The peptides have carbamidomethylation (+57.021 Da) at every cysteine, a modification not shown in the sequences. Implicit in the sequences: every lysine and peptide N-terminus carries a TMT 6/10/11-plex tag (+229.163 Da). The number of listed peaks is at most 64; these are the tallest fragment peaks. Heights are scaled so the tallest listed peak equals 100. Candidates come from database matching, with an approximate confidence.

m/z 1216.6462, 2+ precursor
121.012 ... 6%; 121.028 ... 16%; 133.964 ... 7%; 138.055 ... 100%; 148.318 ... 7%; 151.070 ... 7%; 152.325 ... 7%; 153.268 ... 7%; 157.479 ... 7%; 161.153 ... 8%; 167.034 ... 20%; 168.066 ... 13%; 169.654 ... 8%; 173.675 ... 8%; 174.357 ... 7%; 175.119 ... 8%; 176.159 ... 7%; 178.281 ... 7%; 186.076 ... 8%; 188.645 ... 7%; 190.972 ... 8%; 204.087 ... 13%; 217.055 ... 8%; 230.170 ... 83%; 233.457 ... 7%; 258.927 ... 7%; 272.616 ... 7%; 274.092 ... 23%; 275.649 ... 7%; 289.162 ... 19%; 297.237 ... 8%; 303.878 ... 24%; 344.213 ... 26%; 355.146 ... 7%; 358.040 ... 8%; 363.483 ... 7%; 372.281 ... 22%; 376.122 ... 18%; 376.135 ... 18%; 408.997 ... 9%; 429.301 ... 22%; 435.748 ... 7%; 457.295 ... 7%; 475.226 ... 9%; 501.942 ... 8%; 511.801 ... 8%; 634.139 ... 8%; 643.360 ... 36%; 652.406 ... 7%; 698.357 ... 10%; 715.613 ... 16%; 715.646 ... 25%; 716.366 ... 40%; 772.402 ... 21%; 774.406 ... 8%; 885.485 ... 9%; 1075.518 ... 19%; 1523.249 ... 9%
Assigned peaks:
* 175.119 = y1 +R
* 289.162 = y3 +GG
* 475.226 = y5 +GE
* 716.366 = y7 +QI
* 1075.518 = y10 +LMD
* 774.406 = y12(2+) +KD
* 344.213 = b1 +N
* 457.295 = b2 +L
* 643.360 = b4 +AD
* 772.402 = b5 +E
* 885.485 = b6 +I
* 698.357 = y7-H2O
* 429.301 = a2
* 230.170 = intact tag
Candidate peptides:
1) NLADEIKDLMDQIGEGGR (0.99)
Modified residues: only the fixed ones
Elemental formula: C97[13C]8H176N26[15N]2O35S
Calculated mass: 2431.2783 Da
Intensity explained: 37%
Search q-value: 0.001
Neutral mass: 2431.278 Da

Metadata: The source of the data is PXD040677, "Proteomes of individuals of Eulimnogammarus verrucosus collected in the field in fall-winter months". Sample conditions: organism: Eulimnogammarus verrucosus; material: whole body; setting: lake littoral, field collected. Protease used: trypsin. Note that the instrument was Q Exactive HF. Where isotope peaks gave a fragment's charge, it was converted to its singly charged m/z.